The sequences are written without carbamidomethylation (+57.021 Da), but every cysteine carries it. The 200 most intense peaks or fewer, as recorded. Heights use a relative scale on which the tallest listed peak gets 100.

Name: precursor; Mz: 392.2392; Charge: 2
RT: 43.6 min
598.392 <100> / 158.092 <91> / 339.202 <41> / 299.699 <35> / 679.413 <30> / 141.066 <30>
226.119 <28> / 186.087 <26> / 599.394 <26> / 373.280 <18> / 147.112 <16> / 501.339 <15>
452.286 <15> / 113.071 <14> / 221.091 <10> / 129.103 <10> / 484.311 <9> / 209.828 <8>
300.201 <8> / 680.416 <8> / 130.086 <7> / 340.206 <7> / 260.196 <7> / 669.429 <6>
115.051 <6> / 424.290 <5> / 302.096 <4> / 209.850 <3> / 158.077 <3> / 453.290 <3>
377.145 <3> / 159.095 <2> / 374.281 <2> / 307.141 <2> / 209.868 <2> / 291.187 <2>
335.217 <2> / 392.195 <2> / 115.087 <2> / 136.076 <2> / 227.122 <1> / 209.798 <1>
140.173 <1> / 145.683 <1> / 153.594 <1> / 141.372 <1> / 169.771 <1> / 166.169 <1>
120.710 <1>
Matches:
1) NAPQLLK: firm, 99%
PTMs: none
Molecular formula: C35H62N10O10
Theoretical neutral mass: 782.4650 Da
Precursor mass error: -1.5 ppm
Bonds covered: 6 of 6
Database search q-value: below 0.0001
Protein match: Xanthine/uracil permease (BSQ49_09045, A0A3S6QQL7)
Species: Liquorilactobacillus hordei
Stretches of unproven order: none
Matched peaks: 129.10 -> y1-H2O | 130.09 -> y1-NH3 | 147.11 -> y1 | 158.09 -> a2 | 159.10 -> a2 isotope | 186.09 -> b2 | 226.12 -> PQ internal | 227.12 -> PQ internal isotope | 260.20 -> y2 | 291.19 -> y5-NH3²⁺ | 299.70 -> y5²⁺ | 300.20 -> y5²⁺ isotope | 335.22 -> y6²⁺ | 339.20 -> PQL internal | 340.21 -> PQL internal isotope | 373.28 -> y3 | 374.28 -> y3 isotope | 452.29 -> PQLL internal | 453.29 -> PQLL internal isotope | 484.31 -> y4-NH3 | 501.34 -> y4 | 598.39 -> y5 | 599.39 -> y5 isotope | 669.43 -> y6

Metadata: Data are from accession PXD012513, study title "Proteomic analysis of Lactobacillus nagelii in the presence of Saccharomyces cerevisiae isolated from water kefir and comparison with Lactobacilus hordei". Sample conditions: organism: Liquorilactobacillus hordei; strain: TMW 1.1822; material: whole culture cells; treatment: none (single culture); time: 10 hour; medium: water kefir medium. Proteolysis was carried out with trypsin. Acquisition details: instrument Q Exactive HF, fragmentation HCD.